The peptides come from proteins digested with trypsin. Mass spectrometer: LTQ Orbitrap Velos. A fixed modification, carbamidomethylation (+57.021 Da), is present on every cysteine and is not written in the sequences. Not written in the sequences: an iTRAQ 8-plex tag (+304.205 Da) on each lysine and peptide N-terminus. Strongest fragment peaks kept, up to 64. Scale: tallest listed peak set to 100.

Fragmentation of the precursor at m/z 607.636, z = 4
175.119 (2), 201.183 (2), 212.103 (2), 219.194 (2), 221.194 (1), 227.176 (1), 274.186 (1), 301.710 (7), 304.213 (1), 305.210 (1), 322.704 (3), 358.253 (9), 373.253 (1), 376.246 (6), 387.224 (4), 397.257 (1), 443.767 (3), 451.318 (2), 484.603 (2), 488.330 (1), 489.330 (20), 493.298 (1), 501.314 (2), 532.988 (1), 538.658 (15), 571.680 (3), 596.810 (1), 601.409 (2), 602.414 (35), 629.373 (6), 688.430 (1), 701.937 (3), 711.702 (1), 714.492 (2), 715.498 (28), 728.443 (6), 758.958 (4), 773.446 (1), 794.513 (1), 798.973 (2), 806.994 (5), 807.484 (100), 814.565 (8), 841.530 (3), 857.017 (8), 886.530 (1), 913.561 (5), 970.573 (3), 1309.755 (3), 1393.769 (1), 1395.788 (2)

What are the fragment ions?
y1 +R (175.119) | y2 +V (274.186) | y3 +V (373.253) | y4 +Q (501.314) | y5 +Q (629.373) | y6 +V (728.443) | y7 +L (841.530) | y8 +E (970.573) | y9²⁺ +K (701.937) | y10²⁺ +N (758.958) | y11²⁺ +P (807.484) | y11³⁺ (538.658) | y12²⁺ +V (857.017) | y12³⁺ (571.680) | y13²⁺ +L (913.561) | b1 +A (376.246) | b2 +I (489.330) | b3 +I (602.414) | b4 +L (715.498) | b5 +V (814.565) | y11-NH3²⁺ (798.973) | int(PN) (212.103) | int(II) (227.176) | int(PNKE) (773.446) | int(PNKEL) (886.530) | cleaved tag (305.210)

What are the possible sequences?
AIILVPNKELVQQVVR
Match confidence: 99%
Could also be: nothing close

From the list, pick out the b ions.
b1, b2, b3, b4 and b5.

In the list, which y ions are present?
y1, y2, y3, y4, y5, y6, y7, y8, y9, y10, y11, y12 and y13.

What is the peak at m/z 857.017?
mz=857.017; ion=y12²⁺; description=the last 12 residues (VPNKELVQQVVR), charge 2+

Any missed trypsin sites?
1, on the C-terminal side of K8.